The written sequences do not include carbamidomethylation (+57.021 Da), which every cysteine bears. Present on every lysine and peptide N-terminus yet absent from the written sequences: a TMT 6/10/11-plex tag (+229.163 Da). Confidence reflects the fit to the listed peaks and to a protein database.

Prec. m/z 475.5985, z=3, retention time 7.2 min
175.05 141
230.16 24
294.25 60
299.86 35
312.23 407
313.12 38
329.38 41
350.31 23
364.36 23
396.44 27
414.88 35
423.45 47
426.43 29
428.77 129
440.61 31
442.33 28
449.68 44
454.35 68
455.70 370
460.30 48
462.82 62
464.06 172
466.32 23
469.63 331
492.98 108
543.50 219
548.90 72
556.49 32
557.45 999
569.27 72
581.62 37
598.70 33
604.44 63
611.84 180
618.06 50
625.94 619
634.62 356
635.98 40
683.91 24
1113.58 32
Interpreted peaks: {"y1": 175.05, "y2": 312.23, "y4": 569.27, "b1": 329.38, "b2": 442.33, "b3^2+": 299.86, "b4^2+": 364.36, "b5^2+": 428.77, "b6^2+": 492.98, "b7": 1113.58, "b7^2+": 557.45, "b8^2+": 625.94, "y2-18": 294.25, "prec-18^3+": 469.63}
Possible identities:
1. VLREEQEHR [0.99]
Modified residues: only the fixed ones; Formula: C57[13C]4H102N19[15N]O19; Monoisotopic mass: 1423.7735 Da; Mass error: +0.1 ppm; Share of listed intensity explained: 59%; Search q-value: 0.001; Protein: Condensin complex subunit 1 (Ncapd2, Q8K2Z4); Neutral mass: 1423.774 Da; Residues whose order the peaks leave open: none

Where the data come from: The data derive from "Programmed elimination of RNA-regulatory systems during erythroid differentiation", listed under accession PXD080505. Species in the dataset: Homo sapiens and Mus musculus. Recorded for this sample: material: sorted blood reticulocytes; method: TMT multiplexed, SPS-MS3 with FAIMS; fraction: BPRP fraction 09. The protease here was trypsin. Precursor fragmentation: CID. Fragment tolerance: 0.5 m/z.